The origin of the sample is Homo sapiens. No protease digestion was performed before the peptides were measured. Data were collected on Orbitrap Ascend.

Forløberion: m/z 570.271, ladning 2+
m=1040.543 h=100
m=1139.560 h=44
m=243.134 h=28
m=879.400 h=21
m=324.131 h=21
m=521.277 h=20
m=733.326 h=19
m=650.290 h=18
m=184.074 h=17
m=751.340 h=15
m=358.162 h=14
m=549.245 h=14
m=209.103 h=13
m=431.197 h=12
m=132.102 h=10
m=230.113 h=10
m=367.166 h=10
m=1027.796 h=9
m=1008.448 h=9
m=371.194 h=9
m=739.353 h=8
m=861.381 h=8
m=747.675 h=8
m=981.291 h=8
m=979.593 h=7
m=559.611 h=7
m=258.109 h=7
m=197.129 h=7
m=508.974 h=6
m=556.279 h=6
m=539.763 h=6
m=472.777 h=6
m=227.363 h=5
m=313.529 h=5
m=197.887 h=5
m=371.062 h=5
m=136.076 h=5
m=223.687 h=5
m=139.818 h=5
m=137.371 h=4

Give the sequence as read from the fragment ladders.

At charge 2+, a precursor m/z of 570.271 gives a neutral mass of 1138.527 Da.

Starting from a proton (1.007), the b series reads from the N-terminus:
b2 209.103: +208.096 = a gap consistent with A + H
b3 324.131: +115.028 = D
b5 549.245: +225.114 = a gap consistent with P + Q
b6 650.290: +101.045 = T
b7 751.340: +101.050 = T
b8 879.400: +128.060 = Q
b9 1008.448: +129.048 = E
Beyond the last b ion, up to the whole peptide (MH+, less water): 113.08 = L/I

Reading, N- to C-terminus: [gap 208.096]D[gap 225.114]TTQEL (unresolved stretches are given as masses). L is written for L/I.

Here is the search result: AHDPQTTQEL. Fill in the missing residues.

The gap of 208.096 is AH, calculated 208.096.
The gap of 225.114 is PQ, calculated 225.111.
Peptide mass: 1138.525 Da (calculated).

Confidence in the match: 0.99
Marked peaks: 243.134 [y2-H2O]; 879.400 [b8]; 324.131 [b3]; 733.326 [b7-H2O]; 650.290 [b6]; 751.340 [b7]; 549.245 [b5]; 209.103 [b2]; 431.197 [b8-H2O^2]; 132.102 [y1]; 367.166 [b7-H2O^2]; 1008.448 [b9]; 371.194 [y3-H2O]; 861.381 [b8-H2O]